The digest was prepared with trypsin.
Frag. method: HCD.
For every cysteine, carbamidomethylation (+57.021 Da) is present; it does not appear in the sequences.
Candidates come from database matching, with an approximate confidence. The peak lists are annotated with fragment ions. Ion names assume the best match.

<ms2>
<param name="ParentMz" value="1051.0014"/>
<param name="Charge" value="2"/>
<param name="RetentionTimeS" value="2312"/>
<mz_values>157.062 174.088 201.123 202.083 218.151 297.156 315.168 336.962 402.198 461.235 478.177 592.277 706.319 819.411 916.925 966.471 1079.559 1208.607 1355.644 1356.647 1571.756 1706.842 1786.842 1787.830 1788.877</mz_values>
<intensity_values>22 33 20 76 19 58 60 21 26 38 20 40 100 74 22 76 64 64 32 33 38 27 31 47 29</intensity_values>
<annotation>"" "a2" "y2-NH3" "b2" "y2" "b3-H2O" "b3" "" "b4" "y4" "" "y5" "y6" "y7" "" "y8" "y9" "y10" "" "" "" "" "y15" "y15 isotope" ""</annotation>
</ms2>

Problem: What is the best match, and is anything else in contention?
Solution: NSISETNFELFINMNEAK
Probability correct: 0.99

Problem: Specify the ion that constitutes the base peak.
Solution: The annotation at m/z 706.319 is y6, which stands for the last 6 residues (NMNEAK), charge 1+.

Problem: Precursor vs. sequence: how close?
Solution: We calculate m/z 1050.9990, so the error is +2.3 ppm.